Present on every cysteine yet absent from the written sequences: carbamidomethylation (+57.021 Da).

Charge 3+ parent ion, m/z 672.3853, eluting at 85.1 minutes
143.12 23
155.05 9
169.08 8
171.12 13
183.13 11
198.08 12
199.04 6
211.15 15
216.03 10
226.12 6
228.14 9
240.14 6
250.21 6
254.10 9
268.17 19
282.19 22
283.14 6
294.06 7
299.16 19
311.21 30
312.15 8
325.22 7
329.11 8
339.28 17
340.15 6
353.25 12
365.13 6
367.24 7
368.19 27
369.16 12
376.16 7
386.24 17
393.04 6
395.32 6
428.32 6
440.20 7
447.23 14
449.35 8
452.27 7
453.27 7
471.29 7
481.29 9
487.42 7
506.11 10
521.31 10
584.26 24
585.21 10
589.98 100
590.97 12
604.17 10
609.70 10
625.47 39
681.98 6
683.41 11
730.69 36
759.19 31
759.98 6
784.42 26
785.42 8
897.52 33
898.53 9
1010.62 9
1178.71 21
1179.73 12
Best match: AVQSLGPLAPAILTVHASGGR (0.99)
Formula: C89H151N27O26
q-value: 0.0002
Stretches of unproven order: A1-V2, P10-A11, S18-R21
Labelled peaks:
143.12 23 [a2]
155.05 9 [unknown]
169.08 8 [unknown]
171.12 13 [b2]
183.13 11 [unknown]
198.08 12 [unknown]
199.04 6 [unknown]
211.15 15 [unknown]
216.03 10 [unknown]
226.12 6 [unknown]
228.14 9 [unknown]
240.14 6 [unknown]
250.21 6 [b5++]
254.10 9 [unknown]
268.17 19 [unknown]
282.19 22 [b3-NH3]
283.14 6 [unknown]
294.06 7 [unknown]
299.16 19 [b3]
311.21 30 [unknown]
312.15 8 [unknown]
325.22 7 [unknown]
329.11 8 [unknown]
339.28 17 [unknown]
340.15 6 [unknown]
353.25 12 [unknown]
365.13 6 [unknown]
367.24 7 [unknown]
368.19 27 [b4-H2O]
369.16 12 [unknown]
376.16 7 [y4]
386.24 17 [b4]
393.04 6 [unknown]
395.32 6 [unknown]
428.32 6 [unknown]
440.20 7 [unknown]
447.23 14 [y5]
449.35 8 [unknown]
452.27 7 [unknown]
453.27 7 [unknown]
471.29 7 [a5]
481.29 9 [b5-H2O]
487.42 7 [y15+++]
506.11 10 [y10++]
521.31 10 [unknown]
584.26 24 [y6]
585.21 10 [y6 13C]
589.98 100 [y12++]
590.97 12 [unknown]
604.17 10 [unknown]
609.70 10 [unknown]
625.47 39 [y13++]
681.98 6 [y14++]
683.41 11 [y7]
730.69 36 [y15++]
759.19 31 [y16++]
759.98 6 [unknown]
784.42 26 [y8]
785.42 8 [y8 13C]
897.52 33 [y9]
898.53 9 [y9 13C]
1010.62 9 [y10]
1178.71 21 [y12]
1179.73 12 [y12 13C]

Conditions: Species in the dataset: Rhizobium sp. Leaf68 and Sphingomonas sp. Leaf257. The protease used was trypsin. Instrument and fragmentation method: Orbitrap Fusion, HCD. Fragments were measured at unit resolution, so match them within 0.5 m/z.